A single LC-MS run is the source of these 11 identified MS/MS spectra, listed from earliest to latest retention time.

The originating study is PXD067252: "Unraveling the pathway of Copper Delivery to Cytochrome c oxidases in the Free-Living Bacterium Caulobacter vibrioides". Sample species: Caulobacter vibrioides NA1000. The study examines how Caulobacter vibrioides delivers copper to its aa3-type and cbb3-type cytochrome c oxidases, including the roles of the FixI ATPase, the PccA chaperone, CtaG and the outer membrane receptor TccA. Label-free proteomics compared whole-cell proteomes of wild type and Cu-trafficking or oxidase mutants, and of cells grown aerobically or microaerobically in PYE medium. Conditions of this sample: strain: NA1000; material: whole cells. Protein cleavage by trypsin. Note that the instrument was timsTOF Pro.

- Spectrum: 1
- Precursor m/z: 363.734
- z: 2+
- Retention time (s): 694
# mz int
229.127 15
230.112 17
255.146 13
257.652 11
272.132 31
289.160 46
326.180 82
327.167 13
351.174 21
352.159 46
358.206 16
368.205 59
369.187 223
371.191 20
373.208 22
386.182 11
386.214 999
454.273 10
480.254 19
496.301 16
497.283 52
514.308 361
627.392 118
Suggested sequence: VLKPGGR, very high
Ion assignments: y3-NH3 at 272.132 | y3 at 289.160 | y4-H2O at 368.205 | y4-NH3 at 369.187 | y4 at 386.214 | y5-NH3 at 497.283 | y5 at 514.308 | y6 at 627.392

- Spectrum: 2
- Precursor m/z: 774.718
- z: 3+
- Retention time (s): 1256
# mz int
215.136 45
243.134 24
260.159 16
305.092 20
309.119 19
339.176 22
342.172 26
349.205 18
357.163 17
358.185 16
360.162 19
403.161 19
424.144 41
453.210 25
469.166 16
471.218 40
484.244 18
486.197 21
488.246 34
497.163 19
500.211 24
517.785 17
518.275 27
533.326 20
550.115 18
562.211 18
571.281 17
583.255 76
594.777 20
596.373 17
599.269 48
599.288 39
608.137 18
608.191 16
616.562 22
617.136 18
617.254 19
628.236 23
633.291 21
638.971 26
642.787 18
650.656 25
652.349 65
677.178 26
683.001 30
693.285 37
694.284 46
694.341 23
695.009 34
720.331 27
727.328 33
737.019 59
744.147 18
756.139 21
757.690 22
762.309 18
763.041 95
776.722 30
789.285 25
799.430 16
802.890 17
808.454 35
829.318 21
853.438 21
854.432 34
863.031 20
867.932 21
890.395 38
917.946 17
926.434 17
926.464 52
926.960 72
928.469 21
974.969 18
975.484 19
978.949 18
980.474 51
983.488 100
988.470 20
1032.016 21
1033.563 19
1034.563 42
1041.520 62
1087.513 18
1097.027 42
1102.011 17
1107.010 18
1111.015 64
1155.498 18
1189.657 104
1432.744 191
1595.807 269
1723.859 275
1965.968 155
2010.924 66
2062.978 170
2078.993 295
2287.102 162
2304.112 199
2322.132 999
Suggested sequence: LENNQQYENRPQSTSALTTK, very high
Ion assignments: a2 at 215.136 | b2 at 243.134 | y3 at 349.205 | b4-H2O at 453.210 | b4 at 471.218 | internal-ENNQ at 486.197 | y5 at 533.326 | a5 at 571.281 | b5 at 599.288 | y12++ at 652.349 | b6 at 727.328 | y19+++ at 737.019 | y8 at 808.454 | y15-H2O++ at 853.438 | b7 at 890.395 | y16-NH3++ at 917.946 | y16++ at 926.464 | y16++ iso1 at 926.960 | y17-NH3++ at 974.969 | b17-NH3++ at 978.949 | y17++ at 983.488 | y10 at 1033.563 | y11 at 1189.657 | y13 at 1432.744 | y14 at 1595.807 | y15 at 1723.859 | y17 at 1965.968 | y18-NH3 at 2062.978 | p at 2322.132

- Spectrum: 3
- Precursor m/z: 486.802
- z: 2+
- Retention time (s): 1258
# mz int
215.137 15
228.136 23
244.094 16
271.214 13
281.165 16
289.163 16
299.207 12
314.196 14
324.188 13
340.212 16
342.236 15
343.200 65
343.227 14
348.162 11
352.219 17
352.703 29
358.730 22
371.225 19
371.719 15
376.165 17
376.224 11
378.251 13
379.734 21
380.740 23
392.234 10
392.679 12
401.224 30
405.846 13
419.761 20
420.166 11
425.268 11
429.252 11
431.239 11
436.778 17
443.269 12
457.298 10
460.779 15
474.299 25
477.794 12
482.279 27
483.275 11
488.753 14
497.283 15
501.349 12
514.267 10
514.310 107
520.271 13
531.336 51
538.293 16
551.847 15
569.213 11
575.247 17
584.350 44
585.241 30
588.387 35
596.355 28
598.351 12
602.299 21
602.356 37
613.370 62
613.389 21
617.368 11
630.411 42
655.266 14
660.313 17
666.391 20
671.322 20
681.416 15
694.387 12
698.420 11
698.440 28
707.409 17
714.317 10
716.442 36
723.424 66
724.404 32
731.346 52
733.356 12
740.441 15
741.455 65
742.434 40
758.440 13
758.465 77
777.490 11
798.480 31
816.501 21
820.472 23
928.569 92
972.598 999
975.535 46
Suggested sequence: TIQVLSRR, high
Ion assignments: b2 at 215.137 | y2-NH3 at 314.196 | b3 at 343.200 | y6-NH3++ at 371.225 | y6++ at 379.734 | y3-NH3 at 401.224 | p-H2O++ at 477.794 | y4-NH3 at 514.310 | y4 at 531.336 | y5-NH3 at 613.370 | y5 at 630.411 | y6-H2O at 740.441 | y6 at 758.465 | b7 at 798.480 | p at 972.598

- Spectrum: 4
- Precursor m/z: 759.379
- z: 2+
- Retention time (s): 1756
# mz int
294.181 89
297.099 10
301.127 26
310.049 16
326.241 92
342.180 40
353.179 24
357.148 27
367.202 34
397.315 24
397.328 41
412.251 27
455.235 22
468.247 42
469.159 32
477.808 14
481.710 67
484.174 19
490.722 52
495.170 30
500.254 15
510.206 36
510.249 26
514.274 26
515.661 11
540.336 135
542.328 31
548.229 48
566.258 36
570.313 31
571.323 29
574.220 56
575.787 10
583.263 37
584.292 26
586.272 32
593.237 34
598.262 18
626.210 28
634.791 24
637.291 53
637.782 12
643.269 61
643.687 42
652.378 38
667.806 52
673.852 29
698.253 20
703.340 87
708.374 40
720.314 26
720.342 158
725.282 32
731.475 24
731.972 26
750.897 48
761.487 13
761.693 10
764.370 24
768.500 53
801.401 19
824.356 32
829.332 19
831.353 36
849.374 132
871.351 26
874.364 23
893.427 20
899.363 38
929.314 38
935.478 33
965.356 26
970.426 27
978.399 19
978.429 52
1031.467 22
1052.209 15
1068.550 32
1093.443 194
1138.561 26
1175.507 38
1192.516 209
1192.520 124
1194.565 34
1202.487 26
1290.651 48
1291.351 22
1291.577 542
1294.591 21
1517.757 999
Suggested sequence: LIVVDEEHDSSFK, very high
Ion assignments: y2 at 294.181 | b3 at 326.241 | y4 at 468.247 | b5 at 540.336 | y5 at 583.263 | y11-H2O++ at 637.291 | y11-NH3++ at 637.782 | y6 at 720.342 | y7-H2O at 831.353 | y7 at 849.374 | b8 at 935.478 | y8 at 978.429 | y9 at 1093.443 | y10-NH3 at 1175.507 | y10 at 1192.516 | y11 at 1291.577

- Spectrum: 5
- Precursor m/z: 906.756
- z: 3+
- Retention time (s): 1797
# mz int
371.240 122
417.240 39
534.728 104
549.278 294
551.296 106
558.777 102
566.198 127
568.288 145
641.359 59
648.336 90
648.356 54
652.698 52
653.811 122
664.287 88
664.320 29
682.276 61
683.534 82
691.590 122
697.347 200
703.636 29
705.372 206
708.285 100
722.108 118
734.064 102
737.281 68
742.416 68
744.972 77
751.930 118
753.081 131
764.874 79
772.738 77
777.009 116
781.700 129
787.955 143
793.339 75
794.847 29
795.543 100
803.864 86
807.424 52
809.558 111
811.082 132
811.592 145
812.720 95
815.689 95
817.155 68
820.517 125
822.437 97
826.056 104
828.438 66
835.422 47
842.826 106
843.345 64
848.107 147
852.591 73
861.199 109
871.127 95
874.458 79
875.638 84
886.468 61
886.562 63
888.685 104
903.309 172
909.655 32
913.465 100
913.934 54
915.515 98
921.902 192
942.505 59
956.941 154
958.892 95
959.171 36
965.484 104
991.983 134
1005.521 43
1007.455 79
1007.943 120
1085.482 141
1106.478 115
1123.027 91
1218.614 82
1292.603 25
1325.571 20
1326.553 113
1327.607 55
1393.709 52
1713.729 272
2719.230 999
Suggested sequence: MESHNHPSYIEPYQGAATGVGGIM[Oxidation]R, high
Ion assignments: y3-CH4SO at 371.240 | y5 at 549.278 | y12-NH3++ at 558.777 | y6 at 648.356 | y14++ at 697.347 | y7 at 705.372 | y8-CH4SO at 742.416 | b13++ at 793.339 | y19++ at 991.983 | y11 at 1005.521 | b18++ at 1007.455 | b20++ at 1085.482 | b11 at 1325.571 | y14 at 1393.709 | b14 at 1713.729

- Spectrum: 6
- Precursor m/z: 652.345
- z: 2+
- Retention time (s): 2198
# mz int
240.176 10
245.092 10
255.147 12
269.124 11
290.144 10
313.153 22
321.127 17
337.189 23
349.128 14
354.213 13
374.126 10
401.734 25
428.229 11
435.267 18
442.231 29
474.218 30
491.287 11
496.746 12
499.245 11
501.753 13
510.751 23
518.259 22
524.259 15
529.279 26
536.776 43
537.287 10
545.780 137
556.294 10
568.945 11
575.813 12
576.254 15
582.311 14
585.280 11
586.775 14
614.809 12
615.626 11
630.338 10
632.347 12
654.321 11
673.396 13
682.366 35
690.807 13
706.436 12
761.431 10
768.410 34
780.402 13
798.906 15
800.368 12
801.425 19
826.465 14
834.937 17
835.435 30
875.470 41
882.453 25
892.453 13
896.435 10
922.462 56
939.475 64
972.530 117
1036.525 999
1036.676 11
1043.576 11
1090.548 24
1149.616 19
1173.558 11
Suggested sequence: GPIPGNSVM[Oxidation]IFR, very high
Ion assignments: internal-PGN at 269.124 | y3 at 435.267 | y4 at 582.311 | y6 at 768.410 | y7 at 882.453 | y8-NH3 at 922.462 | y8 at 939.475 | y9-CH4SO at 972.530 | y9 at 1036.525 | y10 at 1149.616

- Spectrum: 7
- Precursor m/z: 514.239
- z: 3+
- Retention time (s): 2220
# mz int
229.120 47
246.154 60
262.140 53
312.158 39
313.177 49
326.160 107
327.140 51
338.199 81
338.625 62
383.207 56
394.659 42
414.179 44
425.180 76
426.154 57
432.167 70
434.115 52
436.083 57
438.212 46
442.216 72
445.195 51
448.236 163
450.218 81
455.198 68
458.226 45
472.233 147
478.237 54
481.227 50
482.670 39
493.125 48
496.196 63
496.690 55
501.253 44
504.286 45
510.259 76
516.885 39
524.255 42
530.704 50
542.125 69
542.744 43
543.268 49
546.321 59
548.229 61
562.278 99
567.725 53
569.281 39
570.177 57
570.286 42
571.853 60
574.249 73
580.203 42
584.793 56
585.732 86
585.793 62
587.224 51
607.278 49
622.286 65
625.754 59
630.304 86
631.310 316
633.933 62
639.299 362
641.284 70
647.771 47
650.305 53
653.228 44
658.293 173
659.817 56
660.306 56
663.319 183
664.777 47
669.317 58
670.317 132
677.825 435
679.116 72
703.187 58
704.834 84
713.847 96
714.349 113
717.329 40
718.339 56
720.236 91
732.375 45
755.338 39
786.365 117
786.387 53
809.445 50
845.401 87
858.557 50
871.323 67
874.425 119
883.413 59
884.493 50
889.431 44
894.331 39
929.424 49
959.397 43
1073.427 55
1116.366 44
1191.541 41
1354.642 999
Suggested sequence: DAWREPFETFDK, very high
Ion assignments: y2 at 262.140 | internal-REP at 383.207 | y7++ at 442.216 | internal-WRE at 472.233 | y4 at 510.259 | internal-AWRE at 543.268 | internal-WREP at 569.281 | y9++ at 584.793 | internal-PFETF at 622.286 | y5 at 639.299 | b5 at 658.293 | y10-NH3++ at 669.317 | y10++ at 677.825 | y11-NH3++ at 704.834 | b6 at 755.338 | y6 at 786.365 | y7 at 883.413 | y10 at 1354.642

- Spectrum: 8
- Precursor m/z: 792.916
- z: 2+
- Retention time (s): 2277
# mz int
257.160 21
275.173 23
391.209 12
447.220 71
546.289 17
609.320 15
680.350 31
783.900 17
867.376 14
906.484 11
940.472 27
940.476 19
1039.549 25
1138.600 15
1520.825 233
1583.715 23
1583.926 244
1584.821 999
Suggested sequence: RFSFAALM[Oxidation]VVGDQK, high
Ion assignments: y2-H2O at 257.160 | y2 at 275.173 | b3 at 391.209 | y4 at 447.220 | y5 at 546.289 | b5 at 609.320 | b6 at 680.350 | p-H2O++ at 783.900 | b8 at 940.472 | b9 at 1039.549 | b10 at 1138.600 | p at 1584.821

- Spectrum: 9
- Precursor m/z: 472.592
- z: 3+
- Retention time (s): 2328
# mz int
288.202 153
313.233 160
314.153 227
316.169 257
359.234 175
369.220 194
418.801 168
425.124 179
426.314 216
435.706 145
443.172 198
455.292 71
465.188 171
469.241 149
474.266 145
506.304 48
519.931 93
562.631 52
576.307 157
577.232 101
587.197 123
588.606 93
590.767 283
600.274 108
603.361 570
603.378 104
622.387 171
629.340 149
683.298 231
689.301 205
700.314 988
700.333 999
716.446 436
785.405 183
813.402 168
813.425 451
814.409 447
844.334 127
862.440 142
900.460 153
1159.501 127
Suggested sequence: RLDEADIMIALR, high
Ion assignments: y2 at 288.202 | internal-MIA at 316.169 | y3 at 359.234 | y4-NH3 at 455.292 | y5 at 603.361 | b6-NH3 at 683.298 | b6 at 700.333 | y6 at 716.446 | b7 at 813.402

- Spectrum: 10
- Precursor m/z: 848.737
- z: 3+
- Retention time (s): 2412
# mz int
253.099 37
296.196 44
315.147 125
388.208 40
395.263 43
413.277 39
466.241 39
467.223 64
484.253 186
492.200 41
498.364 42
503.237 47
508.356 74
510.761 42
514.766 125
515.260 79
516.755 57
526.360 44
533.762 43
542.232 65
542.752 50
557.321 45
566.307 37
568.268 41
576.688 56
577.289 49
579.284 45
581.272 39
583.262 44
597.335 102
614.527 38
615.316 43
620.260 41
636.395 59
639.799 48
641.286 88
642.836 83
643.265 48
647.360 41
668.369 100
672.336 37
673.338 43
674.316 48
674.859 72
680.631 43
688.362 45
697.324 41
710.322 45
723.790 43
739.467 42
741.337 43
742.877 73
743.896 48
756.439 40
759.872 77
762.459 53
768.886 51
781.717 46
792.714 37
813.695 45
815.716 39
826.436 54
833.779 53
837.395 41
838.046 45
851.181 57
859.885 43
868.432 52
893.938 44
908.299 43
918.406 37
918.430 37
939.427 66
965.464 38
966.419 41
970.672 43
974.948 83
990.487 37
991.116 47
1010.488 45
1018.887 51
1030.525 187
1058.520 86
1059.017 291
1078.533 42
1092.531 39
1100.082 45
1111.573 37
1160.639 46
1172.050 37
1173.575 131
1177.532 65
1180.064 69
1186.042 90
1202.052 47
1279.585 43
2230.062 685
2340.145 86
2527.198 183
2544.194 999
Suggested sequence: WQNPALEGMHDIYYGTALPPDR, high
Ion assignments: b2 at 315.147 | y4-H2O at 466.241 | y4-NH3 at 467.223 | y4 at 484.253 | y10-NH3++ at 568.268 | y5 at 597.335 | y6 at 668.369 | y8 at 826.436 | b14++ at 859.885 | y17-H2O++ at 965.464 | y19++ at 1058.520 | y20 at 2230.062 | y21-H2O at 2340.145 | p at 2544.194

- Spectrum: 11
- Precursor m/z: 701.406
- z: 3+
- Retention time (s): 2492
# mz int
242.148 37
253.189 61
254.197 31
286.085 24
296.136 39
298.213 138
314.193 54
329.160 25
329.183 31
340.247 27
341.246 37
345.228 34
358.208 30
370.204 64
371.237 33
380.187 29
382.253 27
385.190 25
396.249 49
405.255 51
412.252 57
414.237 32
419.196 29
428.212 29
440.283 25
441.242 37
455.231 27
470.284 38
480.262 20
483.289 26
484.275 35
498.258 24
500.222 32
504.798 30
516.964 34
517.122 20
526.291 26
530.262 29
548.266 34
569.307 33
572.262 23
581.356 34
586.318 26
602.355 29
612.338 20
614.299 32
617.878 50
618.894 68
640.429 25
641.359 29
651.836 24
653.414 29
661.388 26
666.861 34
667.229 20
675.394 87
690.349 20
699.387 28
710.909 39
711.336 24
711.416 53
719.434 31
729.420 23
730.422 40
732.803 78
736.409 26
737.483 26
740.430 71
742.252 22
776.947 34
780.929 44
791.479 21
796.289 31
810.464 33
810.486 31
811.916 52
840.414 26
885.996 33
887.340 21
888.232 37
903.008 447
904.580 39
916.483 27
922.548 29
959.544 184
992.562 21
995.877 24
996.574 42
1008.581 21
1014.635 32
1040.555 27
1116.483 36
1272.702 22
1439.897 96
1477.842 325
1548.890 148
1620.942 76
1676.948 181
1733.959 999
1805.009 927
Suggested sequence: LALAGGAAGADLLAEAPLRPVR, very high
Ion assignments: internal-LAG at 242.148 | b3 at 298.213 | y3 at 371.237 | y7-NH3++ at 396.249 | b6 at 483.289 | y9++ at 504.798 | y11++ at 617.878 | y5 at 640.429 | y12++ at 675.394 | y13++ at 710.909 | y13++ iso1 at 711.416 | y14-H2O++ at 730.422 | y6 at 737.483 | y7-NH3 at 791.479 | y16++ at 810.464 | y19++ at 903.008 | y20++ at 959.544 | y9 at 1008.581 | y14 at 1477.842 | y15 at 1548.890 | y17 at 1676.948 | y18 at 1733.959 | y19 at 1805.009